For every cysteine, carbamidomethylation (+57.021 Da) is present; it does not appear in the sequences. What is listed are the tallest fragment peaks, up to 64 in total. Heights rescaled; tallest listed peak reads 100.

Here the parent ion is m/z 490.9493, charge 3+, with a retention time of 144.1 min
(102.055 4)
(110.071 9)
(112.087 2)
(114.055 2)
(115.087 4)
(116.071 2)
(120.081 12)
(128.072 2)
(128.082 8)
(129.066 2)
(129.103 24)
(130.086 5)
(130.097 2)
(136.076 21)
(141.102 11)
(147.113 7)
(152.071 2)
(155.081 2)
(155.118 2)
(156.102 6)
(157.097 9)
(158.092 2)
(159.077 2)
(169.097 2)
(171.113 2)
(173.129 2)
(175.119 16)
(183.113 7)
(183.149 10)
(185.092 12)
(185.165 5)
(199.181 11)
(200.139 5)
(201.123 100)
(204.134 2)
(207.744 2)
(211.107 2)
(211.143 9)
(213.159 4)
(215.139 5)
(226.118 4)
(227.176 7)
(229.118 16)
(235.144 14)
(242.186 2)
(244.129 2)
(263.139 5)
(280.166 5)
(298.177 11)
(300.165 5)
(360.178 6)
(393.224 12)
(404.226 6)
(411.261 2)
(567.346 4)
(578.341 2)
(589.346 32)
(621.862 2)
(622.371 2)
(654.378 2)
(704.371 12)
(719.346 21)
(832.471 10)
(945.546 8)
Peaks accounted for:
imm R-NH3 112.087
imm F 120.081
SP-CO internal 157.097
y1-NH3 158.092
VA internal 171.113
y1 175.119
PL-CO internal 183.149
SP internal 185.092
LL-CO internal 199.181
a2 201.123
b2-H2O 211.107
PL internal 211.143
LL internal 227.176
b2 229.118
LK internal 242.186
KD internal 244.129
ISP-H2O internal 280.166
ISP internal 298.177
y3 393.224
ISPL internal 411.261
PLLKD internal 567.346
y10++ 578.341
y5 589.346
y11++ 621.862
y6 704.371
y7 832.471
y8 945.546
Peptide: DISPLLKDPVAFR
Confidence: secure
Alternative assignments: none
Precursor error: +1.3 ppm | Bond coverage: 8 of 12

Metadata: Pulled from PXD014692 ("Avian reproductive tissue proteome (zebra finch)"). The sample was taken from Taeniopygia guttata. Gonads dounced in RIPA buffer, 150 µg protein run on NuPAGE gel, 4 molecular-weight fractions per sample, in-gel trypsin digestion, StageTip desalting; EASY-nLC 1200 C18 215-min gradient, Q Exactive HF Top20 DDA, MaxQuant LFQ. Experimental condition: run type: fraction series; extract: RIPA buffer protein extract, SDS-PAGE in-gel tryptic digest. Digestion was done with trypsin. Fragmentation by HCD.